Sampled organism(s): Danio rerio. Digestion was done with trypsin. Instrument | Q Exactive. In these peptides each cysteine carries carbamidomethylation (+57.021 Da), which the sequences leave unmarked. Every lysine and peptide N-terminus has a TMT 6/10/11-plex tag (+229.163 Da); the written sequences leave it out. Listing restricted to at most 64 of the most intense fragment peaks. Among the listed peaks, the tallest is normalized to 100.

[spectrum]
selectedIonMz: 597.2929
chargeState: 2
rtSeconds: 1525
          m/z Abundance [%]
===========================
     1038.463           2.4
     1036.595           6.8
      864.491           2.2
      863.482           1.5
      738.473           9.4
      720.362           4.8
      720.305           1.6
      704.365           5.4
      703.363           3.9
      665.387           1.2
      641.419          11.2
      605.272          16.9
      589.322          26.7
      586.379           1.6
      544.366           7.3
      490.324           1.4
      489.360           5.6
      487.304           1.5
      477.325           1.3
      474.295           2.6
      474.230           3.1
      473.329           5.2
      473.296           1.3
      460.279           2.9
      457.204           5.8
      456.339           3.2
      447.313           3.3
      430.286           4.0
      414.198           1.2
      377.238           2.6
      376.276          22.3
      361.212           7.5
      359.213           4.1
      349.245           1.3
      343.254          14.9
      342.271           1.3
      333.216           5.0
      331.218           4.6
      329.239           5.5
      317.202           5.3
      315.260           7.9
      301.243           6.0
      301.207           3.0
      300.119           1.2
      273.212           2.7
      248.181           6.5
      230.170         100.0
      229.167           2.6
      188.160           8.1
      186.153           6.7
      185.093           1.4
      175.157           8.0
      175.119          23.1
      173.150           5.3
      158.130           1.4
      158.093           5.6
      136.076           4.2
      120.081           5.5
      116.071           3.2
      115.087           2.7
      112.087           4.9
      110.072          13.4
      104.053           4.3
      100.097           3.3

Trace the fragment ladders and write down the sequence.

Precursor m/z 597.2929, charge 2+, neutral mass 1192.571 Da.

y series (read from the C-terminus; start 19.018, water plus a proton):
y1 175.119: +156.101 = R
y? 474.230: +299.111 = a gap (residues unknown)
y? 605.272: +131.042 = M
y? 720.305: +115.033 = D
Delta mass, final y ion to intact peptide (MH+): 473.27 = a gap consistent with F + P, or L/I + M, after taking off the terminal +229.16

b series, read from the N-terminus, beginning at a proton (1.007):
b1 361.212: +360.205 = M with the terminal +229.16
b2 474.295: +113.083 = L/I
b3 589.322: +115.027 = D
b4 720.362: +131.040 = M

These singly charged ions give only part of the sequence: MLDM(299.111 Da)R. Any L could be I.

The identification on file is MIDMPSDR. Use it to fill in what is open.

Gap 299.111 -> PSD (299.112)
Peptide mass: 1192.578 Da (calculated).

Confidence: very high
Annotated peaks: immonium M = 104.05; immonium R-NH3 = 112.09; y1-NH3 = 158.09; y1 = 175.12; tag ion = 230.17; int PSD = 300.12; a1 = 333.22; b1 = 361.21; y4-NH3 = 457.20; y4 = 474.23; b2 = 474.30; b3 = 589.32; y5 = 605.27; y6 = 720.31; b4 = 720.36